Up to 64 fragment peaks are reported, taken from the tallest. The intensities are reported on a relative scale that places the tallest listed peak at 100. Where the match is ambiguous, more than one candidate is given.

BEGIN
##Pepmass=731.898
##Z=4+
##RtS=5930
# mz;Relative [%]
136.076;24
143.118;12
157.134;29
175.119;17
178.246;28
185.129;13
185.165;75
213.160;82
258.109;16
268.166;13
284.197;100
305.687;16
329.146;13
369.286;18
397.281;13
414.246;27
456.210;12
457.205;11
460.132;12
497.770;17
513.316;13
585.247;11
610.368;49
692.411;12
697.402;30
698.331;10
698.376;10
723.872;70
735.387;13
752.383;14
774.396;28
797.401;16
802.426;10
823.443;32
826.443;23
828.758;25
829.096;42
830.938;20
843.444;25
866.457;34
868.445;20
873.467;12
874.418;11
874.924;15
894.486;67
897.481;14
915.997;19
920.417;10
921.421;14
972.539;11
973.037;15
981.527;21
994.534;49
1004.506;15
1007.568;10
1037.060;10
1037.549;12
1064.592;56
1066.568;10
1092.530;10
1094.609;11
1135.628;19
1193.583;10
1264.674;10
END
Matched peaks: none
Rank 1: unknown
Measured neutral mass: 2923.563 Da

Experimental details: Taxonomy: Moorella thermoacetica ATCC 39073. Conditions of this sample: strain: ATCC 39073. Proteins were digested with trypsin. The spectra come from Orbitrap Fusion Lumos, and fragmentation was by HCD.